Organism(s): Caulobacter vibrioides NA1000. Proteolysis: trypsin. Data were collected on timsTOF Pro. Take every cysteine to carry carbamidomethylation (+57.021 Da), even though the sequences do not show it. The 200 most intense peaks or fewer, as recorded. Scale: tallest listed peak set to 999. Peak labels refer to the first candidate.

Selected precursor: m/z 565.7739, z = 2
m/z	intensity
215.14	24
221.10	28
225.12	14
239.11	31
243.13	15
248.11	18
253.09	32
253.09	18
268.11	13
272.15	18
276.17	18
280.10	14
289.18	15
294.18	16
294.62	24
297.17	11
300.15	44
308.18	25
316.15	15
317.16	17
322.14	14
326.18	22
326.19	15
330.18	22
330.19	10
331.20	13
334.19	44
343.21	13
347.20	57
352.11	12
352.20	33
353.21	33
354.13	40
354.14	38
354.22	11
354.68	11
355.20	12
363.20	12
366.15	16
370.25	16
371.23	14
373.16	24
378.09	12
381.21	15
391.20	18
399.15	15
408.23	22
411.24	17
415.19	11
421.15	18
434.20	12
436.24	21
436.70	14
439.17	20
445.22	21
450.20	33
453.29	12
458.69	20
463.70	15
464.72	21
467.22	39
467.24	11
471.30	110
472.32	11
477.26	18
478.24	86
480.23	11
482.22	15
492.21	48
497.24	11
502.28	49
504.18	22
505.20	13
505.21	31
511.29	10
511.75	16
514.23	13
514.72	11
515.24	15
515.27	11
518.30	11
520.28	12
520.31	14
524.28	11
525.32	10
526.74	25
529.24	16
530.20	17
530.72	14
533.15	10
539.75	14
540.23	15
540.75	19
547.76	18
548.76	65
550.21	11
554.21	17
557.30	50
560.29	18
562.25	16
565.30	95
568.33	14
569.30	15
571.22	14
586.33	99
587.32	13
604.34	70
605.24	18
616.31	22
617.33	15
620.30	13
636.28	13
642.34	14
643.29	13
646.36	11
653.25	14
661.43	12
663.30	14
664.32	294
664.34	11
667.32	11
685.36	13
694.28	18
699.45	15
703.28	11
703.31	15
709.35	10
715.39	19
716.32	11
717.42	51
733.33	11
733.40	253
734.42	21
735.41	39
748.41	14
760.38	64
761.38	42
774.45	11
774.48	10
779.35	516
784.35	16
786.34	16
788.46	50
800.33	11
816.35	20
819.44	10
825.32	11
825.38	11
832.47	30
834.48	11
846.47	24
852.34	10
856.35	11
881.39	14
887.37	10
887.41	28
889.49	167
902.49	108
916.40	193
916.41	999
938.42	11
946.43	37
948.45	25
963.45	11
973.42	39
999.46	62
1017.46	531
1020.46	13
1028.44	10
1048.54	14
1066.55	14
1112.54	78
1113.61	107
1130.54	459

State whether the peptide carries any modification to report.
No modifications to list.

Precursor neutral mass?
The value is 1129.533 Da, the product of (m/z − 1.00728) and 2.

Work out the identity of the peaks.
y2 at 276.17, y3 at 347.20, y4 at 478.24, y5 at 664.32, y6 at 779.35, y7 at 916.41, y8 at 1017.46, b2 at 215.14, b3 at 352.20, b4 at 467.22, b6 at 784.35, y3-NH3 at 330.18, y7-NH3++ at 450.20, y8-H2O at 999.46, b3-H2O at 334.19, b8-H2O at 938.42, p at 1130.54, int(TH-H2O) at 221.10, int(TH) at 239.11, int(HD) at 253.09, int(THD) at 354.14, int(HDW) at 439.17

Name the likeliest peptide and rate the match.
ITHDWMATR - firm, 99%

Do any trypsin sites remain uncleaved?
None.

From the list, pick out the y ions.
y2, y3, y4, y5, y6, y7 and y8.